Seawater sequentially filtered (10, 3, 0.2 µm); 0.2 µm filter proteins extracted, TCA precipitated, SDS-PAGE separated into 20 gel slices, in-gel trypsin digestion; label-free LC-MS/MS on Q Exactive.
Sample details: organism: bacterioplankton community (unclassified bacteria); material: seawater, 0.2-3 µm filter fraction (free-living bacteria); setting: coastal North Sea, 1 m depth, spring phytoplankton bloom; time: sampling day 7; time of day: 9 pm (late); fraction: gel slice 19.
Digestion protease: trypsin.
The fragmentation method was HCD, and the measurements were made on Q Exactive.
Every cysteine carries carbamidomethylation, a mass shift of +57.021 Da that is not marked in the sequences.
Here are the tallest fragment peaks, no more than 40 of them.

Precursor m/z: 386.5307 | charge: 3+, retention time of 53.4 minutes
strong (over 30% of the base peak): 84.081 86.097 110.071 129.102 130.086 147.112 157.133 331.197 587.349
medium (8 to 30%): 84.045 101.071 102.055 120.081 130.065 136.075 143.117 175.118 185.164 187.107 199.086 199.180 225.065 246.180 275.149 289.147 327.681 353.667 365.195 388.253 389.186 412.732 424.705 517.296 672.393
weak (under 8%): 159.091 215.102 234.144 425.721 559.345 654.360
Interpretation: M(+15.99)WGLHDAAIK (0.70)
Ion assignments: 84.081 -> immonium K-NH3, 86.097 -> immonium L/I, 110.071 -> immonium H, 129.102 -> y1-H2O, 130.086 -> y1-NH3, 147.112 -> y1, 159.091 -> immonium W, 327.681 -> y6^2+, 365.195 -> parent-CH4SO^3+, 412.732 -> y8^2+, 517.296 -> y5, 654.360 -> y6